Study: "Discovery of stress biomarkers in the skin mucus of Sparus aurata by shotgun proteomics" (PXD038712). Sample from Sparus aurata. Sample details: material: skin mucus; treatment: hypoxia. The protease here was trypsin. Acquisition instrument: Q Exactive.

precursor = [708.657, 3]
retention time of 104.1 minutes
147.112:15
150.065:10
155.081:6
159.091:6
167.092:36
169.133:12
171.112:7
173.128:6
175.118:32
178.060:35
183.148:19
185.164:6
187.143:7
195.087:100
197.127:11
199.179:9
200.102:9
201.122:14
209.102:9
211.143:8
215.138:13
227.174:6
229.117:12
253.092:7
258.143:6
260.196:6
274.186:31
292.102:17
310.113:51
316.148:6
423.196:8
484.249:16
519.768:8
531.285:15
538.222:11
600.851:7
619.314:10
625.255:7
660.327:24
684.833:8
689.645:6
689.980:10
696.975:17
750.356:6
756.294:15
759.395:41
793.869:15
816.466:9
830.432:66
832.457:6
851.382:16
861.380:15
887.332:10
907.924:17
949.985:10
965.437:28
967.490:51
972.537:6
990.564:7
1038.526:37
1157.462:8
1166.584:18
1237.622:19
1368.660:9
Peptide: GHDLDSMMAQAHAVEQEVR (99%)
Modified residues: none
Formula: C86H138N28O31S2
Calculated monoisotopic mass: 2122.9524 Da
Intensity explained: 76%
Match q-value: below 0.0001
Protein match: Si:ch211-243g18.2 (si:ch211-243g18.2, A0A671XZM5)
Residues: 114-132
Species: Sparus aurata
Observed mass: 2122.949 Da
Matched peaks:
167.092  a2
171.112  int AV
175.118  y1
195.087  b2
200.102  int AQ
201.122  int DL-CO
209.102  int AH
229.117  int DL
253.092  int HD
274.186  y2
292.102  b3-H2O
310.113  b3
316.148  int LDS
423.196  b4
484.249  y8++
519.768  y9++
531.285  y4
538.222  b5
619.314  y11++
625.255  b6
660.327  y5
684.833  y12++
689.645  y18+++
689.980  y18+++ isotope
750.356  y13++
756.294  b7
759.395  y6
793.869  y14++
830.432  y7
851.382  y15++
887.332  b8
907.924  y16++
965.437  y17++
967.490  y8
1038.526  y9
1157.462  b11
1166.584  y10
1237.622  y11
1368.660  y12